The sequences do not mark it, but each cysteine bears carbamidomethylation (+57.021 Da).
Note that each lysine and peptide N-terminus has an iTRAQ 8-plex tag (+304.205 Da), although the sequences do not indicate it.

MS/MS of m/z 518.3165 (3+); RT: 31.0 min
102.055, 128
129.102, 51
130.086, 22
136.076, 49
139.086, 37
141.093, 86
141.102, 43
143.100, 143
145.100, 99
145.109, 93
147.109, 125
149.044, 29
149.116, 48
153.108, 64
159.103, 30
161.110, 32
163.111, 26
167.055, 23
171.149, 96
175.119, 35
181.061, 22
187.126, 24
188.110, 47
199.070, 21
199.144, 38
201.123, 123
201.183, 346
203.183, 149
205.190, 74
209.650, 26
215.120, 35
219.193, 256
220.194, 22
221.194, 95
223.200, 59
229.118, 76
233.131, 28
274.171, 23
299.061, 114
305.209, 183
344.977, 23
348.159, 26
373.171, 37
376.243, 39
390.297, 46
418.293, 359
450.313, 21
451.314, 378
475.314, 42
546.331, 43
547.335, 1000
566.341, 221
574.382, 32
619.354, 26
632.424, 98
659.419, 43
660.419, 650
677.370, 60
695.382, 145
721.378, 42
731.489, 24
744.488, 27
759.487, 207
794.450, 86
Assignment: IEIVVEDK
Chance of being right: 0.99
Modified residues: only the fixed ones
Molecular formula: C56[13C]14H121N15[15N]2O21
Error: -3.6 ppm
Share of listed intensity explained: 59%
Protein match: Nitrogen regulatory protein P-II (glnB, B0JI06)
Observed mass: 1551.928 Da
Residues whose order the peaks leave open: none
What each peak is:
102.055, 128 imm E
129.102, 51 none
130.086, 22 none
136.076, 49 none
139.086, 37 none
141.093, 86 none
141.102, 43 none
143.100, 143 none
145.100, 99 none
145.109, 93 none
147.109, 125 none
149.044, 29 none
149.116, 48 none
153.108, 64 none
159.103, 30 none
161.110, 32 none
163.111, 26 none
167.055, 23 none
171.149, 96 internal VV-28
175.119, 35 none
181.061, 22 none
187.126, 24 none
188.110, 47 none
199.070, 21 none
199.144, 38 internal VV
201.123, 123 internal VE-28
201.183, 346 none
203.183, 149 none
205.190, 74 none
209.650, 26 none
215.120, 35 none
219.193, 256 none
220.194, 22 none
221.194, 95 none
223.200, 59 none
229.118, 76 internal VE
233.131, 28 none
274.171, 23 none
299.061, 114 none
305.209, 183 whole tag
344.977, 23 none
348.159, 26 none
373.171, 37 none
376.243, 39 none
390.297, 46 a1
418.293, 359 b1
450.313, 21 none
451.314, 378 y1
475.314, 42 none
546.331, 43 none
547.335, 1000 b2
566.341, 221 y2
574.382, 32 none
619.354, 26 none
632.424, 98 a3
659.419, 43 none
660.419, 650 b3
677.370, 60 y3-18
695.382, 145 y3
721.378, 42 none
731.489, 24 a4
744.488, 27 none
759.487, 207 b4
794.450, 86 y4

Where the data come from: The analysed material came from Microcystis aeruginosa. Proteins were digested with trypsin. Spectra were recorded on Q Exactive HF using HCD fragmentation.